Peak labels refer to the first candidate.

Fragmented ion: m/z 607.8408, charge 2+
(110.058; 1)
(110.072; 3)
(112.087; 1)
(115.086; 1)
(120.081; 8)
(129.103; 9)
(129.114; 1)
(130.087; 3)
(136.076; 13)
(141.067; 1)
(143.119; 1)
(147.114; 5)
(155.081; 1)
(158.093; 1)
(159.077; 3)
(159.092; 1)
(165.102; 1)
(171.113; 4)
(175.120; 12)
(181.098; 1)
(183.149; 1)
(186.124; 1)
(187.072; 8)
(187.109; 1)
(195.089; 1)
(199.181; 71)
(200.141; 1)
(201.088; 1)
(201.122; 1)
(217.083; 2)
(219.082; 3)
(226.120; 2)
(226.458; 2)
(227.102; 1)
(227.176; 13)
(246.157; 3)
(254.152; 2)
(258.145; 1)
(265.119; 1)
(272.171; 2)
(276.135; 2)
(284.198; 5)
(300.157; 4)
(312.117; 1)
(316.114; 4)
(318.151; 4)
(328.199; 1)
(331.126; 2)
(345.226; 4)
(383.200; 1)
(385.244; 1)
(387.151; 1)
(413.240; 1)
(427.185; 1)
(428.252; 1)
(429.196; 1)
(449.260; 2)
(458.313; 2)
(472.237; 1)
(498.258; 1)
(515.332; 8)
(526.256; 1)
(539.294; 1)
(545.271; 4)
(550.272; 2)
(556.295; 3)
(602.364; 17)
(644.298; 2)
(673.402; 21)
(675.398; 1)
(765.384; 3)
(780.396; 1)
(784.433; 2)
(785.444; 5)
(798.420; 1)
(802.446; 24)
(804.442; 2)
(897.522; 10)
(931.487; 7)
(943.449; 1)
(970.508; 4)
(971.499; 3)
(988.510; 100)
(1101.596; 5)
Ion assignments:
175.120 y1
246.157 y2
345.226 y3
458.313 y4
515.332 y5
602.364 y6
673.402 y7
802.446 y8
931.487 y9
988.510 y10
1101.596 y11
227.176 b2
284.198 b3
413.240 b4
158.093 y1-17
328.199 y3-17
784.433 y8-18
970.508 y10-18
199.181 a2
385.244 a4
141.067 int(AS-18)
143.119 int(IG-28)
159.077 int(AS)
171.113 int(IG)
187.072 int(GE)
201.088 int(EA)
258.145 int(SGI)
300.157 int(IGE)
316.114 int(GEE)
387.151 int(GEEA)
112.087 Imm-R-17
129.114 Imm-R
Candidates:
1. LIGEEASGIVAR (confident, 99%)
PTMs: none
Molecular formula: C52H91N15O18
Calculated mass: 1213.6667 Da
Precursor mass error: +0.3 ppm
Backbone bonds with an ion: 11 of 11
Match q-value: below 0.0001
Observed mass: 1213.667 Da

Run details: Protein cleavage by trypsin. How were the ions fragmented? By HCD.